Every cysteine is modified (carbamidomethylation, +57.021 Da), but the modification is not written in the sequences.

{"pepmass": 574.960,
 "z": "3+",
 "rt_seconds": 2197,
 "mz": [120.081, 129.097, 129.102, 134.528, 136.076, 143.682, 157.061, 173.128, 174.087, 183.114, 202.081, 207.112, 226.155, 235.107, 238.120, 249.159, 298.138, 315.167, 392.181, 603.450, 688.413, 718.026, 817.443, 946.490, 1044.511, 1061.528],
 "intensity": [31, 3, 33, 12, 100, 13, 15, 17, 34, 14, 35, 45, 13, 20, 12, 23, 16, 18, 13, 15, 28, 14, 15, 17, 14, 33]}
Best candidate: NSIAYLDEETGRLNK, 0.90
Molecular formula: C73H119N21O27
Theoretical neutral mass: 1721.8584 Da
Share of listed intensity explained: 70%
Backbone bonds with an ion: 6 of 14
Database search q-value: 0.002
Neutral mass: 1721.858 Da
Order taken from the database: N1-S2, A4-L6, T10-K15
Assigned peaks: 688.413 y6, 817.443 y7, 946.490 y8, 1061.528 y9, 202.081 b2, 315.167 b3, 129.102 y1-H2O, 1044.511 y9-NH3, 298.138 b3-NH3, 174.087 a2, 207.112 int(AY-CO), 235.107 int(AY), 392.181 int(YLD), 136.076 immonium Y

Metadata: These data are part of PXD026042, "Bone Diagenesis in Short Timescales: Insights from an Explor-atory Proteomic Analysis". The sample comes from Rattus rattus. Sample conditions: material: limb bone; extract: acid-insoluble guanidine hydrochloride extract. The proteins were cleaved with trypsin. Spectra from Q Exactive HF.